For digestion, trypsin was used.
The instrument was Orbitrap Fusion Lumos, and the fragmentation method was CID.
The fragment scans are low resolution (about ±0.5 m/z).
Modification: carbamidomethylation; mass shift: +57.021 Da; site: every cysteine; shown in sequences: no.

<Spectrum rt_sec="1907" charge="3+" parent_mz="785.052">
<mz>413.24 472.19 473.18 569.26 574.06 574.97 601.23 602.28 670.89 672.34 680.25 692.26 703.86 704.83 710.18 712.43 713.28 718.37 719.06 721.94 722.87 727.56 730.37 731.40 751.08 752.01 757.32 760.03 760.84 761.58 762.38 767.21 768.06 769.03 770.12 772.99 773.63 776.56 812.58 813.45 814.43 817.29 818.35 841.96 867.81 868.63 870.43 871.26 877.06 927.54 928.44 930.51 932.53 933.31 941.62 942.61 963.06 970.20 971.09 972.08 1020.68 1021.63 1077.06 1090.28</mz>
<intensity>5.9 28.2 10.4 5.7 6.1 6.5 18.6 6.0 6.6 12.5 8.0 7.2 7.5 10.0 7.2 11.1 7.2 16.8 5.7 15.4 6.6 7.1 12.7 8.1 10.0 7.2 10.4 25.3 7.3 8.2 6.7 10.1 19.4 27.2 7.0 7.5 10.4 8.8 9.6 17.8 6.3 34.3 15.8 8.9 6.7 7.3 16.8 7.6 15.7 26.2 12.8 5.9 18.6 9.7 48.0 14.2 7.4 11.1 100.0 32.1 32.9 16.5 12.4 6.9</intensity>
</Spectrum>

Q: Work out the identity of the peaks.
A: y4 at 472.19 | y5 +E at 601.23 | y6 +E at 730.37 | y7 +S at 817.29 | y8 +L at 930.51 | b5 at 569.26 | b13++ at 712.43 | b14++ +L at 769.03 | b15++ +S at 812.58 | b16++ +E at 877.06 | b17++ +E at 941.62 | b14-H2O++ at 760.03 | b17-H2O++ at 932.53 | y4 isotope at 473.18 | y7 isotope at 818.35

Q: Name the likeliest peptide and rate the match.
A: RLSLVSNGCYEGSLSEEPSIR - secure, 99%

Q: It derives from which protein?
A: NMDA receptor synaptonuclear signaling and neuronal migration factor (NSMF, Q6X4W1), residues 70 to 90.

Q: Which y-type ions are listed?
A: y4, y5, y6, y7 and y8.

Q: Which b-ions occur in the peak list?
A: b5, b13, b14, b15, b16 and b17.